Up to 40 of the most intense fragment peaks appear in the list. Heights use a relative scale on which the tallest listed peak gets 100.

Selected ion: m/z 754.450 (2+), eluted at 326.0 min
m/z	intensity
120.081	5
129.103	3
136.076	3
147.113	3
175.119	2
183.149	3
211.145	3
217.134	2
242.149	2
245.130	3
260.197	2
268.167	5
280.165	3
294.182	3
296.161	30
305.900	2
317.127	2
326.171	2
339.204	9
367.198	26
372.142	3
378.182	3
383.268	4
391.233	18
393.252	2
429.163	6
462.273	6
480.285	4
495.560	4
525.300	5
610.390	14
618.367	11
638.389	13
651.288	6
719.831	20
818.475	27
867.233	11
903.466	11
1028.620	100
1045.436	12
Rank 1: [Gln->pyro-Glu]-QLAALPLSLGGIPFK
Certainty: 99%
Lower-ranked matches: none
Bond coverage: 8 of 14 | Protein match: La domain protein (BN1205_015960, B9Q5F3) | Protein positions: 317-331 | Species: Toxoplasma gondii | Measured neutral mass: 1506.885 Da | Residues the ladder does not order: Q1-A3, P6-L7, S8-L9, G10-I12
Explained peaks: 147.113 y_1; 294.182 y_2; 391.233 y_3; 618.367 y_6; 818.475 y_8; 1028.620 y_10; 296.161 b_3; 367.198 b_4; 480.285 b_5; 129.103 y_1-H2O; 462.273 b_5-H2O; 268.167 a_3; 339.204 a_4; 183.149 internal LP-CO; 211.145 internal LP; 217.134 internal PF-CO; 245.130 internal PF; 120.081 immonium F

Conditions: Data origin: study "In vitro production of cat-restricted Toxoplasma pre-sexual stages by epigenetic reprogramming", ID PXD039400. The study's record names Homo sapiens and Toxoplasma gondii RH. The sample: strain: RH AP2XII-1 mAID / AP2XI-2 mAID; material: infected human foreskin fibroblast cells; genotype: AP2XII-1 and AP2XI-2 conditional double knockdown (auxin-inducible degron); treatment: indole-3-acetic acid (AP2 depletion); time: 48 h; medium: DMEM with 10% fetal bovine serum. Proteolysis: trypsin. Spectrometer: Q Exactive HF.